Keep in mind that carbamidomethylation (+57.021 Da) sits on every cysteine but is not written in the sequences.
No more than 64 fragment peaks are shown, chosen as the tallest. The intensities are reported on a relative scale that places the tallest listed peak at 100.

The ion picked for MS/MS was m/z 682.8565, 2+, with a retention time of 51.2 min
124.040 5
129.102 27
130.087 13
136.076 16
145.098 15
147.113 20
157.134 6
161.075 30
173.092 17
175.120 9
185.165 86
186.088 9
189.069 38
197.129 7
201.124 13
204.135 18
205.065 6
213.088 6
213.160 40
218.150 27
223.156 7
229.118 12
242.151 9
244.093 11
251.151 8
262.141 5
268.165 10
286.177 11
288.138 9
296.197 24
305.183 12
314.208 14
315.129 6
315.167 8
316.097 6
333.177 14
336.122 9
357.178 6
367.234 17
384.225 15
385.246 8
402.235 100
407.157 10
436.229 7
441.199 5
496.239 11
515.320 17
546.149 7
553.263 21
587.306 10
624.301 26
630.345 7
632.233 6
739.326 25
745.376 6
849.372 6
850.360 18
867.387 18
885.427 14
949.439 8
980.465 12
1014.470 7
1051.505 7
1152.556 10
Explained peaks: 147.11 y1, 218.15 y2, 333.18 y3, 496.24 y4, 553.26 y5, 624.30 y6, 739.33 y7, 867.39 y8, 980.47 y9, 1051.51 y10, 1152.56 y11, 213.16 b2, 314.21 b3, 385.25 b4, 129.10 y1-H2O, 130.09 y1-NH3, 201.12 y2-NH3, 315.17 y3-H2O, 849.37 y8-H2O, 850.36 y8-NH3, 296.20 b3-H2O, 367.23 b4-H2O, 185.17 a2, 145.10 int(TA-CO), 173.09 int(TA), 242.15 int(IQ), 244.09 int(QD), 268.17 int(ITA-H2O), 286.18 int(ITA), 315.13 int(QDA), 336.12 int(GYD), 357.18 int(IQD), 407.16 int(DAGY), 136.08 Y immonium
Possible peptides:
  VITAIQDAGYDAK (prob. 0.99)
PTMs: none | Elemental formula: C60H97N15O21 | Explained intensity: 59% | Backbone bonds with an ion: 11 of 12 | From protein: Copper-exporting P-type ATPase (copA, B4F1P1)
Another precursor seems to contribute: GMVEGM[Oxidation]DDLPTGK/2 at m/z 683.30, with 189.07 b2, 204.14 y2, 288.14 b3, 305.18 y3, 402.24 y4, 515.32 y5, 630.35 y6, 745.38 y7

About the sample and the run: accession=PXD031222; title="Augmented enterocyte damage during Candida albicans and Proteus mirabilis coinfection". Organisms in this study: Candida albicans and Proteus mirabilis HI4320. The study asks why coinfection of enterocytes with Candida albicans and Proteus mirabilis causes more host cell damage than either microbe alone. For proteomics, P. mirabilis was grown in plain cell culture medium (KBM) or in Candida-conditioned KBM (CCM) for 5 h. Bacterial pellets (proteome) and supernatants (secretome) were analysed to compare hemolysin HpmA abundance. Sample details: strain: HI4320; medium: KBM cell culture medium; treatment: none (unconditioned medium); time: 5 h. The protein sample was treated with trypsin for digestion. Measured on Q Exactive HF.